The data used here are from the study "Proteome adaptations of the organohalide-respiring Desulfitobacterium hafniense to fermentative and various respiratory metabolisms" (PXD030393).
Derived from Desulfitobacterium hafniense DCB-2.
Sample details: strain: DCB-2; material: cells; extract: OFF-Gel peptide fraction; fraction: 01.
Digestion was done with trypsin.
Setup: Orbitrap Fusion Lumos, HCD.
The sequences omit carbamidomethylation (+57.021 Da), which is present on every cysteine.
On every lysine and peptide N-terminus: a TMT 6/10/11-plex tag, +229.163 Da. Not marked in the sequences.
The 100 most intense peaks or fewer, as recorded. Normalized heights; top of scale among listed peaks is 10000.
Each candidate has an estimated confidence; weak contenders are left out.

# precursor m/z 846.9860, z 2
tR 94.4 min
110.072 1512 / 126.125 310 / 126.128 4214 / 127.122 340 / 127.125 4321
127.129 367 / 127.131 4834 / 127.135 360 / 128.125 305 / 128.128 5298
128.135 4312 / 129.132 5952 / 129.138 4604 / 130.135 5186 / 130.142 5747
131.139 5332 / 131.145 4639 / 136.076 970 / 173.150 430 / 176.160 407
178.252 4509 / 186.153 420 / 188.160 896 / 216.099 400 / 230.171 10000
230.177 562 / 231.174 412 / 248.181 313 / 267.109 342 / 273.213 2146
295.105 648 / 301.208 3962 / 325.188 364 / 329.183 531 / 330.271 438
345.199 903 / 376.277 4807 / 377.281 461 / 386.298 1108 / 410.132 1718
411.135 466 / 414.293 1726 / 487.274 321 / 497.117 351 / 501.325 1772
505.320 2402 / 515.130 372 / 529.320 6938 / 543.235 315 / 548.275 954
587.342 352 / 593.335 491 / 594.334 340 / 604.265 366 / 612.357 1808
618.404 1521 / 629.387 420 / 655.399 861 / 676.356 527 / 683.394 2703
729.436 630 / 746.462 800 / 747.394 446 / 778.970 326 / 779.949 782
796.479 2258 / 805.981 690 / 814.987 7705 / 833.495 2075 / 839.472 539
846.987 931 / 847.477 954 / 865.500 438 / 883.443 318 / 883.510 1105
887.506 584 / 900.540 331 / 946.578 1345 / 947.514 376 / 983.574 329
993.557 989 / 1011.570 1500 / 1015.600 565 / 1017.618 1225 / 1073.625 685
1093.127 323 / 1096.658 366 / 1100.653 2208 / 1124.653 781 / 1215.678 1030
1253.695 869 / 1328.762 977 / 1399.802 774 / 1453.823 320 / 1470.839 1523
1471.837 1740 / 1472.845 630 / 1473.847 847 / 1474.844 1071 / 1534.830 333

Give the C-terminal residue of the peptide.
Lysine (K).

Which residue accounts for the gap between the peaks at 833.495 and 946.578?
The distance between the peaks is 113.083, which fits the residue mass of leucine or isoleucine (L/I), 113.084.

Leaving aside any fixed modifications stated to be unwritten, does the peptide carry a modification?
Yes, the peptide is modified: oxidation on M4.

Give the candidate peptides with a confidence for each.
ALDM[Oxidation]ALSQIEK
Certainty: secure, 99%

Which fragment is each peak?
126.125 reporter ion | 126.128 reporter ion | 127.122 reporter ion | 127.125 reporter ion | 127.129 reporter ion | 127.131 reporter ion | 127.135 reporter ion | 128.125 reporter ion | 128.128 reporter ion | 128.135 reporter ion | 129.132 reporter ion | 129.138 reporter ion | 130.135 reporter ion | 130.142 reporter ion | 131.139 reporter ion | 131.145 reporter ion | 230.171 cleaved tag | 231.174 cleaved tag M+1 | 273.213 a1 | 301.208 b1 | 329.183 LSQ internal | 376.277 y1 | 377.281 y1 M+1 | 386.298 a2 | 414.293 b2 | 501.325 a3 | 505.320 y2 | 529.320 b3 | 612.357 b4-CH4SO | 618.404 y3 | 676.356 b4 | 683.394 b5-CH4SO | 729.436 y4-NH3 | 746.462 y4 | 747.394 b5 | 796.479 b6-CH4SO | 814.987 prec-CH4SO²⁺ | 833.495 y5 | 846.987 prec²⁺ | 883.510 b7-CH4SO | 946.578 y6 | 947.514 b7 | 1011.570 b8-CH4SO | 1017.618 y7 | 1100.653 y8-CH4SO | 1124.653 b9-CH4SO | 1215.678 y9-CH4SO | 1253.695 b10-CH4SO | 1328.762 y10-CH4SO

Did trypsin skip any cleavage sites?
No.

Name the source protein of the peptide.
Protein RecA (recA, B8G068), residues 9 to 19.

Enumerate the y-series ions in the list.
y1, y2, y3, y4, y5, y6 and y7.

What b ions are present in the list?
b1, b2, b3, b4, b5 and b7.